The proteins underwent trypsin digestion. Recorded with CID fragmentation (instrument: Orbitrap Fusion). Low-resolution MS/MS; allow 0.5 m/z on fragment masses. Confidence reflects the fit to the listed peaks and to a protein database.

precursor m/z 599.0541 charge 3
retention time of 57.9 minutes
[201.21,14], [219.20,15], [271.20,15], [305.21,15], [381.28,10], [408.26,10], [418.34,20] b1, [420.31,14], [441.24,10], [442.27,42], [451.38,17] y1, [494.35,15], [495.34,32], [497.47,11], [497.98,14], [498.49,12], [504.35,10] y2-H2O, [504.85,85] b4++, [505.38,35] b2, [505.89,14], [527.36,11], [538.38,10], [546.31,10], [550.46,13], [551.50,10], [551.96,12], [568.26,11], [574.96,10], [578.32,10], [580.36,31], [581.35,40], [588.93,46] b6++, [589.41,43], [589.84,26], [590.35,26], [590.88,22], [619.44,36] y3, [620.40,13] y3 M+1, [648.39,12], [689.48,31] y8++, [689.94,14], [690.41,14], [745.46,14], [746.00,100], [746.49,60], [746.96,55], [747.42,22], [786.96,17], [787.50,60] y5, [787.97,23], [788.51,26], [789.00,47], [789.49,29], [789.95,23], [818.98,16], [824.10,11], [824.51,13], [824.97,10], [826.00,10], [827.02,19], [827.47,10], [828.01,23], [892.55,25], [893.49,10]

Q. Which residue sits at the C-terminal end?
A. K, lysine.

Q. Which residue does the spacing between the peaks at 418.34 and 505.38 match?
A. The peaks are 87.04 apart, matching serine (S) with residue mass 87.03.

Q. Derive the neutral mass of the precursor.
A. Neutral mass = 3 × (m/z − 1.00728) = 1794.140 Da.

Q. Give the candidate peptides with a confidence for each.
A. (+304.21)-LSAK(+304.21)PAPAK(+304.21), firm